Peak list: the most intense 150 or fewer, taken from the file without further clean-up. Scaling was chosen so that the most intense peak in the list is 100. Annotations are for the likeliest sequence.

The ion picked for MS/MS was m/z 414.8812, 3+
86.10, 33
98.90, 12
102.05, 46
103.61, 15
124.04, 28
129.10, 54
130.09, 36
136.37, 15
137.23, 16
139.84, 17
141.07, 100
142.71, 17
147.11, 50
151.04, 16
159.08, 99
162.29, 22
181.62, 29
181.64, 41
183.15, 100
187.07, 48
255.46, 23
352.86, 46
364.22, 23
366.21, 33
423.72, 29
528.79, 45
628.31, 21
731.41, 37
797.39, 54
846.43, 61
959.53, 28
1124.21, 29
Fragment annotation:
mz,ion
86.10,imm L/I
102.05,imm E
129.10,y1-H2O
130.09,y1-NH3
147.11,y1
159.08,a2
187.07,b2
352.86,y9(3+)
366.21,y6(2+)
423.72,y7(2+)
528.79,y9(2+)
731.41,y6
797.39,b7
846.43,y7
959.53,y8
Putative peptide: GEPIDERGEIK (99%)
PTMs: none | Chemical formula: C52H87N15O20 | Calculated mass: 1241.6252 Da | Share of listed intensity explained: 57% | Bond coverage: 6 of 10 | Observed mass: 1241.622 Da | Peptide ends: one end was not made by the enzyme | Residues the ladder does not order: G1-E2, E6-R7, G8-I10

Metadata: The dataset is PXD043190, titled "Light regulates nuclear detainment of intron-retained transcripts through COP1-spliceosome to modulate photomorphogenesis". The analysed material came from Arabidopsis thaliana. The protein sample was treated with trypsin for digestion. Instrument: Orbitrap Fusion, HCD.